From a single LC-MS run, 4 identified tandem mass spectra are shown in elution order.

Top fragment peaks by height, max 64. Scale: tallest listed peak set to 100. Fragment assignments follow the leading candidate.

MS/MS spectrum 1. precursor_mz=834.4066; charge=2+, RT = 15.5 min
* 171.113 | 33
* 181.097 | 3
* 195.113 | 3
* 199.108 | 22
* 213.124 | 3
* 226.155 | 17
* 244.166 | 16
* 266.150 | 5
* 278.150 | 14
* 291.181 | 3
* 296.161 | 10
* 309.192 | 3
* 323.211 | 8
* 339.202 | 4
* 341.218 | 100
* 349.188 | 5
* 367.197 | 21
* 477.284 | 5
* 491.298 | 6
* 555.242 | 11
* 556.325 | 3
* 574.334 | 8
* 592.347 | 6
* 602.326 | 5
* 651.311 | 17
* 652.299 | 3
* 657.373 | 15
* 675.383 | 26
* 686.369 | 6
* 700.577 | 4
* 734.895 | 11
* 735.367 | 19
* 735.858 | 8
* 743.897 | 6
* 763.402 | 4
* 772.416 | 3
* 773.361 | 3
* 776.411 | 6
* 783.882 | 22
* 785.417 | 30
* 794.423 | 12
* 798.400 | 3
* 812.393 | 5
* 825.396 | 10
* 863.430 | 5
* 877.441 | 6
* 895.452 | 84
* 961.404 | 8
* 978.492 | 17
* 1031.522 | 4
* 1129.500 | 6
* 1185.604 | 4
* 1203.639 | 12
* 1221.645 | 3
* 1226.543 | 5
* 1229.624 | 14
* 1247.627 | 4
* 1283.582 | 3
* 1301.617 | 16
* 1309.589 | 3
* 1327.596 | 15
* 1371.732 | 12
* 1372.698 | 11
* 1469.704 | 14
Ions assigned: 244.166 (y2 +PK), 341.218 (y3 +P), 798.400 (y8), 895.452 (y9 +P), 1301.617 (y12 +PKT[Phospho]), 651.311 (y12^2), 1469.704 (y14 +PA), 783.882 (y15^2 +P), 199.108 (b2 +TP), 296.161 (b3 +P), 367.197 (b4 +A), 592.347 (b6 +PK), 773.361 (b7 +T[Phospho]), 1327.596 (b13), 226.155 (y2-18), 877.441 (y9-18), 978.492 (y10-98), 1203.639 (y12-98), 602.326 (y12-98^2), 1371.732 (y14-98), 686.369 (y14-98^2), 734.895 (y15-98^2), 181.097 (b2-18), 278.150 (b3-18), 349.188 (b4-18), 574.334 (b6-18), 675.383 (b7-98), 1229.624 (b13-98), 1309.589 (b13-18), 171.113 (a2), 339.202 (a4), 785.417 (p-98^2), 825.396 (p-18^2), 195.113 (int(PP)), 266.150 (int(PPA)), 491.298 (int(PPAPK)), 555.242 (int(PPSSGE))
Rank 1: TPPAPKT[Phospho]PPSSGEPPK (99%)

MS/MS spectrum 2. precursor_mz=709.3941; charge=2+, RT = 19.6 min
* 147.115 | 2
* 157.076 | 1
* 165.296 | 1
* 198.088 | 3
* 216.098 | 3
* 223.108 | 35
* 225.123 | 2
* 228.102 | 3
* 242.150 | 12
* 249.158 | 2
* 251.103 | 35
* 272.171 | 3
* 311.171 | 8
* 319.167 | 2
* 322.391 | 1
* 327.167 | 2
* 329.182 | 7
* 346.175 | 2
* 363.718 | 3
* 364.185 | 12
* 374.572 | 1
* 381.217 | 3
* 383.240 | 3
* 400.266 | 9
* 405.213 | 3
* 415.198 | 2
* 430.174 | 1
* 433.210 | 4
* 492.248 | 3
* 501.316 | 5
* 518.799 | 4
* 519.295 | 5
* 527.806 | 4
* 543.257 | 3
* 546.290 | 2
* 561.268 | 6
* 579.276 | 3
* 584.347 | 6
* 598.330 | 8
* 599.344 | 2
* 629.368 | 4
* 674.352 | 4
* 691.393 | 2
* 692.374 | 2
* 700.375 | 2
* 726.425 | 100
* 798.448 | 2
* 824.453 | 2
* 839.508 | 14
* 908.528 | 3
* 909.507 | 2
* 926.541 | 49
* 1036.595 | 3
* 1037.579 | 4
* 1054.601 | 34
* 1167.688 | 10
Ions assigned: 147.115 (y1 +K), 400.266 (y3 +PR), 501.316 (y4 +T), 629.368 (y5 +Q), 726.425 (y6 +P), 363.718 (y6^2), 839.508 (y7 +L), 926.541 (y8 +S), 1054.601 (y9 +Q), 527.806 (y9^2), 1167.688 (y10 +I), 584.347 (y10^2), 251.103 (b2 +SY), 364.185 (b3 +I), 492.248 (b4 +Q), 579.276 (b5 +S), 692.374 (b6 +L), 383.240 (y3-17), 908.528 (y8-18), 909.507 (y8-17), 1036.595 (y9-18), 1037.579 (y9-17), 518.799 (y9-18^2), 519.295 (y9-17^2), 346.175 (b3-18), 561.268 (b5-18), 674.352 (b6-18), 223.108 (a2), 198.088 (int(QS-18)), 216.098 (int(QS)), 242.150 (int(IQ)), 311.171 (int(IQS-18)), 327.167 (int(PQT)), 329.182 (int(IQS)), 405.213 (int(YIQ))
Rank 1: SYIQSLPQTPRK (99%)

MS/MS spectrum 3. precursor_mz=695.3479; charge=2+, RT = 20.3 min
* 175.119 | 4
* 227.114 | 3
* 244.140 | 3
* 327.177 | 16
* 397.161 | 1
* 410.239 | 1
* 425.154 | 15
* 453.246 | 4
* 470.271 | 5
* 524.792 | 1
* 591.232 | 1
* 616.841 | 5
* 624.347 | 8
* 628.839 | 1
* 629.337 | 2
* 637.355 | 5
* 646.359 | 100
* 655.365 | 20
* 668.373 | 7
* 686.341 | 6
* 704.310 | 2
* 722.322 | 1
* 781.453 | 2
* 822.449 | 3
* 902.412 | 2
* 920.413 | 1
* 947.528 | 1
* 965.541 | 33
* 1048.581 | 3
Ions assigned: 175.119 (y1 +R), 470.271 (y4 +PPT), 668.373 (y6 +PT), 781.453 (y7 +L), 965.541 (y9 +PS), 244.140 (b2 +SR), 425.154 (b3 +T[Phospho]), 722.322 (b6 +PSL), 453.246 (y4-17), 947.528 (y9-18), 1048.581 (y10-98), 524.792 (y10-98^2), 227.114 (b2-17), 327.177 (b3-98), 591.232 (b5-18), 624.347 (b6-98), 704.310 (b6-18), 822.449 (b8-98), 902.412 (b8-18), 397.161 (a3), 646.359 (p-98^2), 686.341 (p-18^2)
Rank 1: SRT[Phospho]PSLPTPPTR (95%)

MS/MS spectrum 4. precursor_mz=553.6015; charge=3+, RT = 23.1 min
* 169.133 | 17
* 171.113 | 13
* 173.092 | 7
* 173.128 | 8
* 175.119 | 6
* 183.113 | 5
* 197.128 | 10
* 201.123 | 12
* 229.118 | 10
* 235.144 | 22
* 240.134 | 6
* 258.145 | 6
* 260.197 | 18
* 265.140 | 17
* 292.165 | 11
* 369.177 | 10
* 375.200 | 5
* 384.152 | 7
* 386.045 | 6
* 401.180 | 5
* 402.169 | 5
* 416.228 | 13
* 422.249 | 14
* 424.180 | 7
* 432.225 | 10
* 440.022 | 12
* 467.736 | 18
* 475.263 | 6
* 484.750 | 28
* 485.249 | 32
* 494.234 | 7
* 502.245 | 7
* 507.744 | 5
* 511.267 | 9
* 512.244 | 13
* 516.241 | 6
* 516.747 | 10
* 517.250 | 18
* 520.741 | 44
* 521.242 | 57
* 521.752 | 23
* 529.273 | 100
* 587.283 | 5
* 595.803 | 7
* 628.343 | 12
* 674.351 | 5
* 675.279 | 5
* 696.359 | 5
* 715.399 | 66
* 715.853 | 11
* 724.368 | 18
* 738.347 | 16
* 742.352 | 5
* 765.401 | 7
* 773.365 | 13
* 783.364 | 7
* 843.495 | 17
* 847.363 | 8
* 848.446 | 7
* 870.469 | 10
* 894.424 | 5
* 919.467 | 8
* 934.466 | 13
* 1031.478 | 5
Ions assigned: 375.200 (y4), 432.225 (y5 +G), 529.273 (y6 +P), 265.140 (y6^2), 628.343 (y7 +V), 765.401 (y8 +H), 587.283 (y11^2 +NIT[Phospho]), 773.365 (y15^2), 171.113 (b2 +IG), 258.145 (b3 +S), 512.244 (y6-17), 848.446 (y9-98), 521.242 (y10-18^2), 595.803 (y12-98^2), 724.368 (y15-98^2), 240.134 (b3-18), 696.359 (b7-17)
Rank 1: IGSLDNIT[Phospho]HVPGGGNK (99%)

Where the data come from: The sample material stems from Homo sapiens. Conditions of this sample: treatment: SAPK4 (MAPK13) kinase. The protease used was trypsin. Mass spectrometer: Orbitrap Exploris 480. Fragmentation method: HCD.